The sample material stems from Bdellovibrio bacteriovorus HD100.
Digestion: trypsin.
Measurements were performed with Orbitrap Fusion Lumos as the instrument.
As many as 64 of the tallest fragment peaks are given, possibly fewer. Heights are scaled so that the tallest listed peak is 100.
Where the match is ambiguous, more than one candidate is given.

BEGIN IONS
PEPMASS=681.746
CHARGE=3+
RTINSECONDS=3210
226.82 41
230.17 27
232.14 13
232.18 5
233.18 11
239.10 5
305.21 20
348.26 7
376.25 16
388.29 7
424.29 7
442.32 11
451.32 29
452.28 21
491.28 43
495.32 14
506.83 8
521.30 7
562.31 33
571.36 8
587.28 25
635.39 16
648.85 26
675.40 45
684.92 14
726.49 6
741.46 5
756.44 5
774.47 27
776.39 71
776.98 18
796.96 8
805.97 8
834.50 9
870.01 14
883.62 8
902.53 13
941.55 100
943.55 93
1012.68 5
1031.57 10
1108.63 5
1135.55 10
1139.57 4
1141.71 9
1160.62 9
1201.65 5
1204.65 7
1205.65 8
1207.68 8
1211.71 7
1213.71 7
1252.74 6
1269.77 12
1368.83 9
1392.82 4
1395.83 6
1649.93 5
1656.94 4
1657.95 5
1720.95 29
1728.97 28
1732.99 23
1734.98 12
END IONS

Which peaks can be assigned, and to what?
451.32,y1+
883.62,y2+
442.32,y2++
506.83,y3++
1141.71,y4+
571.36,y4++
1269.77,y5+
635.39,y5++
1368.83,y6+
684.92,y6++
741.46,y7++
776.98,y8++
834.50,y9++
376.25,b1+
491.28,b2+
562.31,b3+
675.40,b4+
774.47,b5+
902.53,b6+
1031.57,b7+
1160.62,b8+
796.96,b9++
1252.74,y5-NH3+
348.26,a1+
305.21,whole tag

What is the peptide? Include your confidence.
{"[+304.2071]-ADAIVQEEK[+304.2071]K[+304.2071]": "almost certain"}

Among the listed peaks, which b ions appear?
b1, b2, b3, b4, b5, b6, b7, b8 and b9.

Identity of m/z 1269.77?
Peak m/z 1269.77 -> y5+: the last 5 residues (QEEKK), charge 1+.

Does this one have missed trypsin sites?
1; cleavage was missed after K9.